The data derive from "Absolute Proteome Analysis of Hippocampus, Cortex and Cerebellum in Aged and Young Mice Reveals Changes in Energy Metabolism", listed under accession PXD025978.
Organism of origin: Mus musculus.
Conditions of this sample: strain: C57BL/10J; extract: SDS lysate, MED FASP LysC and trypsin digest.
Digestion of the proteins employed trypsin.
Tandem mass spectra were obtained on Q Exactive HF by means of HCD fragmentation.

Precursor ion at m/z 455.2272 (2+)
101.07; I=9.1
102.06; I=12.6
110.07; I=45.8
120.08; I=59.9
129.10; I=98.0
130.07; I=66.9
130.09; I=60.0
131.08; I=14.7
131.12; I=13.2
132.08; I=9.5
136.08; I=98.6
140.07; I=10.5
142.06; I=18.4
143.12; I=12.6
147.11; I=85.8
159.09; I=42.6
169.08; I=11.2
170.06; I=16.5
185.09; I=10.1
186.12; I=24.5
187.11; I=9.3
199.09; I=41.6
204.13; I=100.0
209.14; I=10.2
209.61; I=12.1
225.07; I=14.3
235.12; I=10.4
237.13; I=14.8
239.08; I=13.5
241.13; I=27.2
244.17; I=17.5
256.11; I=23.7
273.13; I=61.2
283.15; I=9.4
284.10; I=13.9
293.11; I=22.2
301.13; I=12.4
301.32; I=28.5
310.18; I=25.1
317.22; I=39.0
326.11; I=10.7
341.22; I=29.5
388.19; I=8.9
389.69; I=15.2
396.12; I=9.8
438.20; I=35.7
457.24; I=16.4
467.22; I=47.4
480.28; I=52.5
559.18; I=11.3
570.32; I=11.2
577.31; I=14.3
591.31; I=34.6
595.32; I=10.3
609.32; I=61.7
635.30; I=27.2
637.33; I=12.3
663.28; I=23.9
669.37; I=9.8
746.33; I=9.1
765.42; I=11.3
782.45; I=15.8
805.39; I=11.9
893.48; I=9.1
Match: NWEYLGK (almost certain)
Modifications: none
Theoretical neutral mass: 908.4392 Da
Share of listed intensity explained: 48%
Taxon: Mus musculus
Neutral mass: 908.440 Da
Cleavage: one end was not made by the enzyme
Identified fragments: 102.06 Imm-E; 129.10 y1-H2O; 130.09 y1-NH3; 136.08 Imm-Y; 147.11 y1; 159.09 Imm-W; 186.12 y2-H2O; 187.11 y2-NH3; 204.13 y2; 273.13 a2; 284.10 b2-NH3; 301.13 b2; 317.22 y3; 389.69 y6-NH3^2+; 480.28 y4; 591.31 y5-H2O; 609.32 y5